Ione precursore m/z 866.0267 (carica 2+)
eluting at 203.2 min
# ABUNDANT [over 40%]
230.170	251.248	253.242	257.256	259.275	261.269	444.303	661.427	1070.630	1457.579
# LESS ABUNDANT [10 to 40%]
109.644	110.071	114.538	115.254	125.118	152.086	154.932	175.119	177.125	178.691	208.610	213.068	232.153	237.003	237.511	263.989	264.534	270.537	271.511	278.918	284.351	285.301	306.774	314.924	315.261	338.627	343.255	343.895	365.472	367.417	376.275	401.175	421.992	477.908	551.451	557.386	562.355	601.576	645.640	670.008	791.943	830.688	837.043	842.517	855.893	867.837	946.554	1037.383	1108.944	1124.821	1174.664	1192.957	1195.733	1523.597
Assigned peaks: {"230.170": "whole tag", "315.261": "a1", "343.255": "b1", "376.275": "y1", "444.303": "b2", "557.386": "b3", "562.355": "y2", "661.427": "y3", "842.517": "b6", "946.554": "y6", "1070.630": "b8", "1174.664": "y8"}
Putative IDs: {"[TMT6plex]-LTLIDGIDVWK[TMT6plex]": 0.99}
Modifications: a TMT 6/10/11-plex tag on the N-terminus and a TMT 6/10/11-plex tag on K11; Share of listed intensity explained: 23%; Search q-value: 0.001; Source protein: DNA-repair protein XRCC4 (MGAL_10B091545, A0A8B6EY82); Residues: 31-41; Taxon: Mytilus galloprovincialis

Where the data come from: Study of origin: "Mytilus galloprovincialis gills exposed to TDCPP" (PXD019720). The analysed material came from Mytilus galloprovincialis. Recorded for this sample: run type: fraction series; material: gills; mixed conditions: control, solvent control (acetone) and TDCPP 10 µg/L at 7 and 28 days; extract: high pH reversed-phase peptide fraction; fraction: fraction 6. Cleavage enzyme: trypsin. Instrument: LTQ Orbitrap Elite.